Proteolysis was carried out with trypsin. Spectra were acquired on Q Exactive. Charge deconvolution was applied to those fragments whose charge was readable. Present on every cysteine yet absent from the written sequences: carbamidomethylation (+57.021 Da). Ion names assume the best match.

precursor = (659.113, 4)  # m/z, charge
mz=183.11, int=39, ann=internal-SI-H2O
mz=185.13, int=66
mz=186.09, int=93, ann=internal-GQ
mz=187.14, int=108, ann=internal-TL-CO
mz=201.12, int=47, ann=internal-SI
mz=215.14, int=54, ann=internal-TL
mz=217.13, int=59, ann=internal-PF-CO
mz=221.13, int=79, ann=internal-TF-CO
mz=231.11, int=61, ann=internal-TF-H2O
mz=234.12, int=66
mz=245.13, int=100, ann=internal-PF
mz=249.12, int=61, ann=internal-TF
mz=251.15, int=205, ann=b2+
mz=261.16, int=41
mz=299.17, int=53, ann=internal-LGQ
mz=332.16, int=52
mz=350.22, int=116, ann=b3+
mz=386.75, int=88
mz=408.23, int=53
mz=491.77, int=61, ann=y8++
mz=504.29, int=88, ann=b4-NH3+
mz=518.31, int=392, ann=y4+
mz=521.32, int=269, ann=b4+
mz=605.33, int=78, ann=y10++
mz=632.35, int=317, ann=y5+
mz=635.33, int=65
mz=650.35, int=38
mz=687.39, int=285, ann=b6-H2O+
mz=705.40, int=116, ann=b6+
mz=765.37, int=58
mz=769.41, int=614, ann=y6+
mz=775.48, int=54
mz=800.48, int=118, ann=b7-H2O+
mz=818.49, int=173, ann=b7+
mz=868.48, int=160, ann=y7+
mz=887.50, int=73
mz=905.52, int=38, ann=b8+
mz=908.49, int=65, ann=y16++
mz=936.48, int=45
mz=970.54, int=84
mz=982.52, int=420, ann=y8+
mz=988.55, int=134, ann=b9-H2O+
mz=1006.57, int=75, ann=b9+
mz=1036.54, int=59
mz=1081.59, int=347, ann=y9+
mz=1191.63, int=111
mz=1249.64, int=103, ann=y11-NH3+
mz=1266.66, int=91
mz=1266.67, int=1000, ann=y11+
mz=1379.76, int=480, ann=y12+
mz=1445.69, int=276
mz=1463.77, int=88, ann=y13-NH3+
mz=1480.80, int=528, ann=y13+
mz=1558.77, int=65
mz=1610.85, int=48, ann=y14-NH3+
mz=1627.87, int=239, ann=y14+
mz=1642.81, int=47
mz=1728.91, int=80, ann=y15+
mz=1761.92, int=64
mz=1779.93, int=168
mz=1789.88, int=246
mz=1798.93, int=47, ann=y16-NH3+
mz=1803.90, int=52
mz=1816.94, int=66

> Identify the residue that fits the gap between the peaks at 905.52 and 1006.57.
The two peaks differ by 101.05; this matches threonine (T), residue mass 101.05.

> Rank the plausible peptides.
{"LHVK[Carbamyl]PSISTFTLGQVNVHNPFVR": 0.90}

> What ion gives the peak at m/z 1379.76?
The m/z 1379.76 peak is y12+, meaning the last 12 residues (LGQVNVHNPFVR), charge 1+.

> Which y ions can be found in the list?
y4, y5, y6, y7, y8, y9, y10, y11, y12, y13, y14, y15 and y16.

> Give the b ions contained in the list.
b2, b3, b4, b6, b7, b8 and b9.